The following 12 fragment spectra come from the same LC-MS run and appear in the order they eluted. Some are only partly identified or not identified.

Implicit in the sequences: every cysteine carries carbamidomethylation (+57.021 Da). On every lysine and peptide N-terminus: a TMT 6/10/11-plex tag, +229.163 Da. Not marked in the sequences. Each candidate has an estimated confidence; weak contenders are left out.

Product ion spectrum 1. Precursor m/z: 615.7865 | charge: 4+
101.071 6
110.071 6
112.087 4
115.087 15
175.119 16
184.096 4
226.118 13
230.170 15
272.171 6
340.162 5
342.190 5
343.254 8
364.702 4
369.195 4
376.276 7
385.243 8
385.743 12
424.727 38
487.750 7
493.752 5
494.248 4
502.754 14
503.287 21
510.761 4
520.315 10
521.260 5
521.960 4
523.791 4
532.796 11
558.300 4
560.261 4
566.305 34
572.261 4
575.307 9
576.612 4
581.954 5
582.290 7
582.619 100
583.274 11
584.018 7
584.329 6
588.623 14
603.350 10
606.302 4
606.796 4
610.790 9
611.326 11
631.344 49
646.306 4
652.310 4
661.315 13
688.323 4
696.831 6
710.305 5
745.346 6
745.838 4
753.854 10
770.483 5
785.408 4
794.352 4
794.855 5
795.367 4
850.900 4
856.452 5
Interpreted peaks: [(631.344, "b3"), (424.727, "y7^2+"), (503.287, "b2"), (175.119, "y1"), (230.170, "intact tag"), (502.754, "y9-H3PO4^2+"), (661.315, "y12-H3PO4^2+"), (603.350, "a3"), (753.854, "y14-H3PO4^2+"), (610.790, "y11-H3PO4^2+"), (343.254, "b1"), (101.071, "imm. Q"), (696.831, "y13-H3PO4^2+"), (110.071, "imm. H"), (340.162, "internal PQN"), (710.305, "y12^2+"), (856.452, "b5"), (369.195, "y3"), (560.261, "y10-H3PO4^2+"), (112.087, "imm. R-NH3")]
Matches: {"LCQPQNATTDSS(+79.97)PPREHGR": "fair, 80%", "LCQPQNATTDS(+79.97)SPPREHGR": "speculative, 15%"}
Protein: RNA polymerase II elongation factor ELL (Ell, O08856) | Protein's organism: Mus musculus | Neutral mass: 2459.117 Da

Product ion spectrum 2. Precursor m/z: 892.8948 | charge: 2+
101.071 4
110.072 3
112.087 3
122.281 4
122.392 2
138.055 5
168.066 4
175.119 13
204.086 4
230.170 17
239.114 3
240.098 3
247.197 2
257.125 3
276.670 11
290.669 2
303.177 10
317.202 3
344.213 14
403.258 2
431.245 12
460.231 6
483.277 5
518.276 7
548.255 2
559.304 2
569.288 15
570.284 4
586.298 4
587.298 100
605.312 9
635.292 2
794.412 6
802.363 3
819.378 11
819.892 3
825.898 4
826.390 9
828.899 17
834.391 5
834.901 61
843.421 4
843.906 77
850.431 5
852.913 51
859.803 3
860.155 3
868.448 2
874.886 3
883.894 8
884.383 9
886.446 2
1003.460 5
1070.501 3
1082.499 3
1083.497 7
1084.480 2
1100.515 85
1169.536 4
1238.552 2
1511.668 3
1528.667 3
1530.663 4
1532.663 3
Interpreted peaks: [(587.298, "b4-H3PO4"), (1100.515, "y10"), (843.906, "precursor-H3PO4^2+"), (230.170, "intact tag"), (344.213, "b1"), (175.119, "y1"), (431.245, "b2"), (819.378, "y7"), (303.177, "y2"), (884.383, "precursor-NH3^2+"), (883.894, "precursor-H2O^2+"), (518.276, "b3"), (1083.497, "y10-NH3"), (1003.460, "y9"), (101.071, "imm. Q"), (1169.536, "y11-H3PO4"), (1082.499, "y10-H2O"), (112.087, "imm. R-NH3"), (635.292, "y5"), (548.255, "y4")]
Matches: {"NSSS(+79.97)PPSPSSMNQR": "firm, 99%"}
PTMs: phosphorylation on S4 | Elemental formula: C65[13C]4H115N21[15N]O29PS | Protein: Interferon regulatory factor 2-binding protein 2 (Irf2bp2, E9Q1P8) | Protein's organism: Mus musculus | Neutral mass: 1783.775 Da | Residues whose order the peaks leave open: P6-S7, P8-S9, M11-N12

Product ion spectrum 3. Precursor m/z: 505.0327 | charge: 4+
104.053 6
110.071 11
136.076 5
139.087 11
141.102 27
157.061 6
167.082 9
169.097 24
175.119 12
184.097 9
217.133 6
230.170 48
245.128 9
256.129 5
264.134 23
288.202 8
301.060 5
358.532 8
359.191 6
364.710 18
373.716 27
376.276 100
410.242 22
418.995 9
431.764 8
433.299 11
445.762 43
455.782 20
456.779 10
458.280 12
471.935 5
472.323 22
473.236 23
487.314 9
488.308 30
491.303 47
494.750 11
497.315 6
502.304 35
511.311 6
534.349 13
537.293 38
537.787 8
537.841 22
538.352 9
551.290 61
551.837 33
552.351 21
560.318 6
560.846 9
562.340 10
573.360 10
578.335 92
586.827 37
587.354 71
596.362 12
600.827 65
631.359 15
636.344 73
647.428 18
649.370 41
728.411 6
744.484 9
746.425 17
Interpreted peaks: [(376.276, "y1"), (578.335, "y3"), (636.344, "b10^2+"), (587.354, "b10-H3PO4^2+"), (600.827, "b9^2+"), (551.290, "b8^2+"), (230.170, "intact tag"), (491.303, "y2"), (445.762, "b7-H3PO4^2+"), (649.370, "y4"), (502.304, "b8-H3PO4^2+"), (551.837, "b9-H3PO4^2+"), (141.102, "internal AP-CO"), (373.716, "y5^2+"), (169.097, "internal AP"), (410.242, "b6-H3PO4^2+"), (364.710, "y5-H2O^2+"), (746.425, "y5"), (631.359, "y4-H2O"), (110.071, "imm. H"), (494.750, "b7^2+"), (728.411, "y5-H2O"), (256.129, "internal PAS")]
Matches: {"AVHRGS(+79.97)ALVAPASDK": "firm, 99%"}
PTMs: phosphorylation on S6 | Elemental formula: C79[13C]8H148N23[15N]2O27P | Protein: Vitamin K-dependent gamma-carboxylase (Ggcx, Q9QYC7) | Protein's organism: Mus musculus | Neutral mass: 2016.102 Da | Residues whose order the peaks leave open: A1-A7

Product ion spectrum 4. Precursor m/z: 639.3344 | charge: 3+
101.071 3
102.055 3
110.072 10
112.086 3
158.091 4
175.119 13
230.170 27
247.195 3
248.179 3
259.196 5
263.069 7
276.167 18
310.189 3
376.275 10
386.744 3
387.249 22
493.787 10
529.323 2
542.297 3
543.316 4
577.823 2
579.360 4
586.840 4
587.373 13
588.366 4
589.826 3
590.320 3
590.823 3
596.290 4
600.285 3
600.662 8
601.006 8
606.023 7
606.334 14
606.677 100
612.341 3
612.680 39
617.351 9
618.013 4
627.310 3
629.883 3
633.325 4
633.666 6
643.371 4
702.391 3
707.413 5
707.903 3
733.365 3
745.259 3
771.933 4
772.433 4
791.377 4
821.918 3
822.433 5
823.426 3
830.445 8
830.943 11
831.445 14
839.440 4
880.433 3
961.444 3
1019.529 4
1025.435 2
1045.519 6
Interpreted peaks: [(606.677, "precursor-H3PO4^3+"), (230.170, "intact tag"), (387.249, "b3^2+"), (276.167, "y2"), (175.119, "y1"), (493.787, "b6-H3PO4^2+"), (633.666, "precursor-NH3^3+"), (1045.519, "y10-H3PO4"), (707.413, "b10-H3PO4^2+"), (772.433, "b11-H3PO4^2+ iso1"), (771.933, "b11-H3PO4^2+"), (586.840, "b8-H3PO4^2+"), (633.325, "precursor-H2O^3+"), (543.316, "b7-H3PO4^2+"), (643.371, "b9-H3PO4^2+"), (158.091, "y1-NH3"), (102.055, "imm. E"), (112.086, "imm. R-NH3"), (627.310, "b8-NH3^2+"), (101.071, "imm. Q")]
Matches: {"AKDSGS(+79.97)VSLQETR": "fair, 65%", "AKDS(+79.97)GSVSLQETR": "speculative, 30%"}
Protein: STE20-like serine/threonine-protein kinase (Slk, O54988) | Protein's organism: Mus musculus | Neutral mass: 1914.981 Da

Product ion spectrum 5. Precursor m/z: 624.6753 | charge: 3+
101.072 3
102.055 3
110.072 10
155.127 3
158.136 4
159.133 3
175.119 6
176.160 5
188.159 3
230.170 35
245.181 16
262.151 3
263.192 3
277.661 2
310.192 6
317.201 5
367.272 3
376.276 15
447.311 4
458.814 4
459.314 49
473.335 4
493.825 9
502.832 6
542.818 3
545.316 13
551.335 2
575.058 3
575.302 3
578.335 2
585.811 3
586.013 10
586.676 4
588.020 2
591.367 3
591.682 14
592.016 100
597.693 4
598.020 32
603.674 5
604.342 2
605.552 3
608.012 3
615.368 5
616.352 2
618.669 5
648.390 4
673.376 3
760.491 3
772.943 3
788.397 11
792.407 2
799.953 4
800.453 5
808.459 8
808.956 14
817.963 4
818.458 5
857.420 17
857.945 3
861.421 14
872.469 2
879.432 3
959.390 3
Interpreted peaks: [(592.016, "precursor-H3PO4^3+"), (459.314, "y4^2+"), (230.170, "intact tag"), (857.420, "b6-H3PO4"), (376.276, "y1"), (545.316, "b3"), (788.397, "b5"), (493.825, "y5-H3PO4^2+"), (618.669, "precursor-H2O^3+"), (615.368, "y7-H3PO4^2+"), (317.201, "b1"), (542.818, "y5^2+"), (673.376, "b4"), (367.272, "y2^2+"), (101.072, "imm. Q"), (551.335, "y6-H3PO4^2+")]
Matches: {"SLDQDS(+79.97)PSKK": "firm, 99%"}
PTMs: phosphorylation on S6 | Elemental formula: C69[13C]12H138N16[15N]3O28P | Protein: Bridge-like lipid transfer protein family member 1 (Bltp1, A2AAE1) | Protein's organism: Mus musculus | Neutral mass: 1871.004 Da | Residues whose order the peaks leave open: L2-D3, P7-S8

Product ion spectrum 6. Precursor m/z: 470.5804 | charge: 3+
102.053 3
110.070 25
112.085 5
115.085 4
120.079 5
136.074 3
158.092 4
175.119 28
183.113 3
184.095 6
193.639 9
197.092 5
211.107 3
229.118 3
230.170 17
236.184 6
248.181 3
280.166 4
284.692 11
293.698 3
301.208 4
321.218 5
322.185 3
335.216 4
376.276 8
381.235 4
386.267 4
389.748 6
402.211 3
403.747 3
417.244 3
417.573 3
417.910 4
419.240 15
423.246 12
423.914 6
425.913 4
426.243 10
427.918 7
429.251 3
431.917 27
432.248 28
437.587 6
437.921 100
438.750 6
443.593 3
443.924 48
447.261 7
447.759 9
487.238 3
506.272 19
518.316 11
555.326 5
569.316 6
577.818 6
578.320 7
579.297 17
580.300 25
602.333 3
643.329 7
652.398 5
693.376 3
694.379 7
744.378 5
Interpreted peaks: [(437.921, "precursor-H3PO4^3+"), (175.119, "y1"), (110.070, "imm. H"), (506.272, "y4"), (230.170, "intact tag"), (419.240, "y3"), (284.692, "b3-H3PO4^2+"), (193.639, "b1^2+"), (643.329, "y5"), (447.261, "b6-H3PO4^2+"), (569.316, "b8-H3PO4^2+"), (112.085, "imm. R-NH3"), (744.378, "y6"), (120.079, "imm. F"), (158.092, "y1-NH3"), (335.216, "b4-H3PO4^2+"), (386.267, "b1"), (402.211, "y3-NH3"), (403.747, "b5-H3PO4^2+"), (322.185, "y2")]
Matches: {"RLS(+79.97)THSPFR": "firm, 98%"}
PTMs: phosphorylation on S3 | Elemental formula: C56[13C]4H98N18[15N]O18P | Protein: Protein 4.1 (Epb41, P48193) | Protein's organism: Mus musculus | Neutral mass: 1408.719 Da | Residues whose order the peaks leave open: L2-S3

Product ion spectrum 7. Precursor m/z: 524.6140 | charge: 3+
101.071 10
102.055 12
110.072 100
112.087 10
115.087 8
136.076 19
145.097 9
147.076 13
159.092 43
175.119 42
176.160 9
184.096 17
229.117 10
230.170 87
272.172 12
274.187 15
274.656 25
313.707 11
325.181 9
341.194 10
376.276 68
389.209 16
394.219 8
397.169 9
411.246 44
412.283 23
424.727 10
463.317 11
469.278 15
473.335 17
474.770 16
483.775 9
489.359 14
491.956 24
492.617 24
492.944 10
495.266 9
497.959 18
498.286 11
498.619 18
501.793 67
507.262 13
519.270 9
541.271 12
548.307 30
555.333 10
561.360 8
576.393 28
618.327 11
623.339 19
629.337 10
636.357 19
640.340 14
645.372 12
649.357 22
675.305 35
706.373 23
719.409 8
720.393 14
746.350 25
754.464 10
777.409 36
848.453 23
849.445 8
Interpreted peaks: [(110.072, "imm. H"), (230.170, "intact tag"), (411.246, "y3"), (175.119, "y1"), (777.409, "y7"), (548.307, "y4"), (274.656, "y4^2+"), (491.956, "precursor-H3PO4^3+"), (706.373, "b4-H2O"), (848.453, "y8"), (412.283, "b2-H3PO4"), (649.357, "y5"), (623.339, "b3"), (389.209, "y7^2+"), (274.187, "y2"), (720.393, "y6"), (754.464, "b6-H3PO4"), (112.087, "imm. R-NH3"), (424.727, "y8^2+"), (397.169, "b1"), (325.181, "y5^2+"), (394.219, "y3-NH3")]
Matches: {"S(+79.97)LLTAGATHHVR": "firm, 99%"}
PTMs: phosphorylation on S1 | Elemental formula: C62[13C]4H112N20[15N]O21P | Neutral mass: 1570.820 Da | Residues whose order the peaks leave open: none

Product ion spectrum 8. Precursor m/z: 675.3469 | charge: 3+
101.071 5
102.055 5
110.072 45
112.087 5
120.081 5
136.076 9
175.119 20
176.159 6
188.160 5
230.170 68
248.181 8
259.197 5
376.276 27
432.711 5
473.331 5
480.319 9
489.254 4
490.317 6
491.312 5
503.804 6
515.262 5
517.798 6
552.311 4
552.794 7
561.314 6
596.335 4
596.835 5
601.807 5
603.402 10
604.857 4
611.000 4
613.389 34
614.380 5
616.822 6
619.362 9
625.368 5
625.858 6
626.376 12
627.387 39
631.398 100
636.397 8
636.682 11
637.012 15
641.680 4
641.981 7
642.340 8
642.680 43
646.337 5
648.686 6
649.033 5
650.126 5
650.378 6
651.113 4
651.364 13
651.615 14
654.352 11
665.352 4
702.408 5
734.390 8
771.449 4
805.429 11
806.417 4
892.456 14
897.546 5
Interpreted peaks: [(230.170, "intact tag"), (110.072, "imm. H"), (376.276, "y1"), (892.456, "y6"), (654.352, "b10-H3PO4^2+"), (805.429, "y5"), (619.362, "y3"), (734.390, "y4"), (517.798, "b7-H3PO4^2+"), (490.317, "y2"), (561.314, "b8-H3PO4^2+"), (596.835, "b9-H3PO4^2+"), (102.055, "imm. E"), (515.262, "y7^2+"), (112.087, "imm. R-NH3"), (432.711, "b5-H2O^2+"), (489.254, "b6-H2O^2+")]
Matches: {"RLSES(+79.97)LHSADENK": "tentative, 50%", "RLS(+79.97)ESLHSADENK": "tentative, 50%"}
Protein: Biorientation of chromosomes in cell division protein 1-like 1 (Bod1l, E9Q6J5) | Protein's organism: Mus musculus | Neutral mass: 2023.019 Da

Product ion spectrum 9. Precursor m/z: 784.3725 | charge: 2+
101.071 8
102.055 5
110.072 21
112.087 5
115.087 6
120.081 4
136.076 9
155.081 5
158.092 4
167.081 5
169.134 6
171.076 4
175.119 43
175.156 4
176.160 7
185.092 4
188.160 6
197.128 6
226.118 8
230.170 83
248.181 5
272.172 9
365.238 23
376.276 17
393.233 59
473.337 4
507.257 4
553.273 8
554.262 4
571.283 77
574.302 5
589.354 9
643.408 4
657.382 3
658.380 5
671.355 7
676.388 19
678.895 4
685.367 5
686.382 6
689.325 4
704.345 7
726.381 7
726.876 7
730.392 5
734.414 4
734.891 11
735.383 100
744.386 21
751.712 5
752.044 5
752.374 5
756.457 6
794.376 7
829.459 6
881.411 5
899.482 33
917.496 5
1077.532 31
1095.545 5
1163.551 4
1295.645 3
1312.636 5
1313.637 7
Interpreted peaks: [(735.383, "precursor-H3PO4^2+"), (230.170, "intact tag"), (571.283, "y5"), (393.233, "b1"), (175.119, "y1"), (899.482, "b7-H3PO4"), (1077.532, "y11-H3PO4"), (365.238, "a1"), (676.388, "b4"), (589.354, "b3"), (136.076, "imm. Y"), (553.273, "y5-H2O"), (794.376, "y8-H3PO4"), (197.128, "internal PV"), (169.134, "internal PV-CO"), (167.081, "internal SP-H2O"), (658.380, "b4-H2O"), (112.087, "imm. R-NH3"), (881.411, "y9-H3PO4"), (155.081, "internal PG"), (185.092, "internal SP"), (554.262, "y5-NH3"), (158.092, "y1-NH3"), (1295.645, "b11-H3PO4")]
Matches: {"YPVSPGS(+79.97)PPSDR": "good, 90%"}
PTMs: phosphorylation on S7 | Elemental formula: C63[13C]4H104N16[15N]O24P | Protein: RIKEN cDNA 2900026A02 gene (2900026A02Rik, A0A1B0GR85) | Protein's organism: Mus musculus | Neutral mass: 1566.730 Da | Residues whose order the peaks leave open: P2-V3, P5-S7, P8-D11

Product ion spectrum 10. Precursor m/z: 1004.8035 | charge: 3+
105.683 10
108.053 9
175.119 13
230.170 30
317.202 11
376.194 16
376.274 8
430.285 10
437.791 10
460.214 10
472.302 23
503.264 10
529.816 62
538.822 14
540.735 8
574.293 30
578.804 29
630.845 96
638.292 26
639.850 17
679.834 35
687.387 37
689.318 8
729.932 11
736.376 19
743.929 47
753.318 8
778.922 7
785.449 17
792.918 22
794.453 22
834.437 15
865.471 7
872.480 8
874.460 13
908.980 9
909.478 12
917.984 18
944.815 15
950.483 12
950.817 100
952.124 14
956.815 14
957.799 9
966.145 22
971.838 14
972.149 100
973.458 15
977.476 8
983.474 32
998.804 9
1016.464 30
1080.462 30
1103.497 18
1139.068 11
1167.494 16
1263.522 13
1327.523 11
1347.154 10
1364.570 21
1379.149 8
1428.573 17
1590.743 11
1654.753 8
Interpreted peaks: [(972.149, "precursor-H3PO4^3+"), (630.845, "b8-H3PO4^2+"), (529.816, "b6-H3PO4^2+"), (743.929, "b10-H3PO4^2+"), (687.387, "b9-H3PO4^2+"), (679.834, "b8^2+"), (983.474, "precursor-CH4SO^3+"), (1080.462, "y10"), (1016.464, "y10-CH4SO"), (574.293, "y6-CH4SO"), (230.170, "intact tag"), (578.804, "b6^2+"), (638.292, "y6"), (472.302, "b5-H3PO4^2+"), (792.918, "b10^2+"), (794.453, "b11-H3PO4^2+"), (1364.570, "y13-CH4SO"), (736.376, "b9^2+"), (1103.497, "y11-CH4SO"), (917.984, "b13-H3PO4^2+"), (1428.573, "y13"), (1167.494, "y11"), (834.437, "b11-H2O^2+"), (1263.522, "y12-CH4SO"), (874.460, "b12-H3PO4^2+"), (175.119, "y1"), (317.202, "b1"), (1139.068, "b17-H3PO4^2+"), (1327.523, "y12"), (1590.743, "y15-CH4SO"), (437.791, "b4^2+"), (430.285, "b2"), (998.804, "precursor-H2O^3+"), (753.318, "y7"), (540.735, "y10^2+"), (1654.753, "y15"), (689.318, "y7-CH4SO")]
Matches: {"SLSKS(+79.97)DSDLLTCSPTEDATM(+15.99)GSR": "good, 95%"}
PTMs: phosphorylation on S5 and oxidation on M20 | Elemental formula: C113[13C]8H205N30[15N]2O50PS2 | Neutral mass: 3011.389 Da | Residues whose order the peaks leave open: S3-K4, S5-D6, S7-D8, P14-E16, A18-S22

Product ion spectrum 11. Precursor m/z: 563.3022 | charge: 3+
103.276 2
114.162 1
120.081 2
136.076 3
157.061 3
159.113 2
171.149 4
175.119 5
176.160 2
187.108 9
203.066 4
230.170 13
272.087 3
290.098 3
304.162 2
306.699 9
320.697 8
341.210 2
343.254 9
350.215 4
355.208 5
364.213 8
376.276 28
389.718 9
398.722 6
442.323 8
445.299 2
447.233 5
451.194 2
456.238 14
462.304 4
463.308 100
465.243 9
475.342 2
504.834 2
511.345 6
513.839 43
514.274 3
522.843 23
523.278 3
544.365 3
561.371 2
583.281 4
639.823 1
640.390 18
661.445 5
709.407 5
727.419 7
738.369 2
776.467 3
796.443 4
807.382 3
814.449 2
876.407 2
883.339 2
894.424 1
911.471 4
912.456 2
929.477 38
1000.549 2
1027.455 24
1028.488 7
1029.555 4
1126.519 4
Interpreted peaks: [(463.308, "y2"), (929.477, "b7-H3PO4"), (376.276, "y1"), (1027.455, "b7"), (640.390, "b4-H3PO4"), (230.170, "intact tag"), (343.254, "b1"), (187.108, "internal VS"), (442.323, "b2"), (727.419, "b5-H3PO4"), (511.345, "b3-H3PO4"), (661.445, "y4"), (203.066, "internal SD"), (1126.519, "b8"), (272.087, "internal SSD-H2O"), (290.098, "internal SSD"), (807.382, "b5-H2O"), (544.365, "y3-H2O"), (776.467, "y5"), (814.449, "b6-H3PO4"), (445.299, "y2-H2O"), (738.369, "b4"), (159.113, "internal VS-CO"), (894.424, "b6-H2O")]
Matches: {"LVS(+79.97)ESSDVVSK": "firm, 99%"}
PTMs: phosphorylation on S3 | Elemental formula: C64[13C]8H125N14[15N]2O27P | Protein: Keratin, type II cytoskeletal 8 (Krt8, P11679) | Protein's organism: Mus musculus | Neutral mass: 1686.885 Da | Residues whose order the peaks leave open: S3-E4

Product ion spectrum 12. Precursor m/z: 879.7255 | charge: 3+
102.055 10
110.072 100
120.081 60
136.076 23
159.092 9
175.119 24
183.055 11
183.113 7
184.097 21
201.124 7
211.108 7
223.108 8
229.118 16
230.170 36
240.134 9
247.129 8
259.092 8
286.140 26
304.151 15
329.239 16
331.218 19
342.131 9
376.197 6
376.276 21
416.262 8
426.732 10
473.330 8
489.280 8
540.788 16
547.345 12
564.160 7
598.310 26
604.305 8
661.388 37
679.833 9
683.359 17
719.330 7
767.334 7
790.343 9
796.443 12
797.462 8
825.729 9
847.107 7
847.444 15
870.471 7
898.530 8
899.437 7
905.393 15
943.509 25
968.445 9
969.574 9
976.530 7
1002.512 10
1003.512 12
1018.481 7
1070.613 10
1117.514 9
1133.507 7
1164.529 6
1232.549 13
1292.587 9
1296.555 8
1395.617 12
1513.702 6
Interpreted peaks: [(110.072, "imm. H"), (120.081, "imm. F"), (230.170, "intact tag"), (943.509, "b7-H3PO4"), (175.119, "y1"), (136.076, "imm. Y"), (331.218, "b1"), (683.359, "b5-H3PO4"), (540.788, "b8-H3PO4^2+"), (1232.549, "y11-CH4SO"), (796.443, "b6-H3PO4"), (1395.617, "y12-CH4SO"), (159.092, "imm. W"), (679.833, "b10-H3PO4^2+"), (1117.514, "b18-H3PO4^2+"), (1296.555, "y11")]
Matches: {"TPS(+79.97)ADLFHYDSM(+15.99)NAVNWGMR": "fair, 70%", "TPS(+79.97)ADLFHYDSMNAVNWGM(+15.99)R": "speculative, 15%"}
Protein: Actin-binding LIM protein 3 (Ablim3, Q69ZX8) | Protein's organism: Mus musculus | Neutral mass: 2636.155 Da

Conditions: Sample: Mus musculus. Protease for the digest: trypsin. MS instrument: Q Exactive Plus | fragmentation: HCD.